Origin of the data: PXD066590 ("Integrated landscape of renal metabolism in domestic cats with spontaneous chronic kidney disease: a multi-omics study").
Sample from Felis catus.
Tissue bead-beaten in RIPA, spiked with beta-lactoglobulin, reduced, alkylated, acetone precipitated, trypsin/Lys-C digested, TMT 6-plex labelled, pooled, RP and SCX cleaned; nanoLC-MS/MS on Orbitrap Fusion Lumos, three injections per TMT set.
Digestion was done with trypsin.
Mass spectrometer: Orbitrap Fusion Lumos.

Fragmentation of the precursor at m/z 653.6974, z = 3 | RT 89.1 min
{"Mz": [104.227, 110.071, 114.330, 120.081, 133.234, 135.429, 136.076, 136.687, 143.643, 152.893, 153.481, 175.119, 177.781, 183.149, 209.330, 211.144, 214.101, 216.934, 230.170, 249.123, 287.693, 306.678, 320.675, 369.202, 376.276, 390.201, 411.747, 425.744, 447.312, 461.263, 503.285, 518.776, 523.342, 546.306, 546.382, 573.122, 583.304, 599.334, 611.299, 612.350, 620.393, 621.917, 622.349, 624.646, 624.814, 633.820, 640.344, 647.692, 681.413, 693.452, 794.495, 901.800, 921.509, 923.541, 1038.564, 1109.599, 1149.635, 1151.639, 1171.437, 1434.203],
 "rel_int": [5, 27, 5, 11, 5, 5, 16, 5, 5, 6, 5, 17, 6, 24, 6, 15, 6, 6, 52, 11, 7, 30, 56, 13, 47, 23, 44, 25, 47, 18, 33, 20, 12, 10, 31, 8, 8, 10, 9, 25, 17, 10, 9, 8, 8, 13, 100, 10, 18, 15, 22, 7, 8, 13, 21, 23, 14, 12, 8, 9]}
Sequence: (tmt)-C(cam)LHPLAN(deam)ETFVAK(tmt) 99%
Modifications: a TMT 6/10/11-plex tag on the N-terminus, carbamidomethylation on C1, deamidation on N7 and a TMT 6/10/11-plex tag on K13; Share of listed intensity explained: 67%; Cleavages seen: 12 of 12; From protein: LIM zinc-binding domain-containing protein (FHL1, A0ABI7WNM9); Position in protein: 114-126; Order not shown by the fragments: none
Peak identities:
m/z 110.071: immonium H
m/z 120.081: immonium F
m/z 183.149: int(PL-CO)
m/z 211.144: int(PL)
m/z 230.170: whole tag
m/z 249.123: int(TF)
m/z 320.675: b3 2+
m/z 369.202: b4 2+
m/z 376.276: y1
m/z 390.201: b1
m/z 425.744: b5 2+
m/z 447.312: y2
m/z 461.263: b6 2+
m/z 503.285: b2
m/z 518.776: b7 2+
m/z 546.382: y3
m/z 612.350: a3
m/z 624.814: b9-H2O 2+
m/z 633.820: b9 2+
m/z 640.344: b3
m/z 647.692: precursor-H2O 3+
m/z 693.452: y4
m/z 794.495: y5
m/z 921.509: b6
m/z 923.541: y6
m/z 1038.564: y7
m/z 1109.599: y8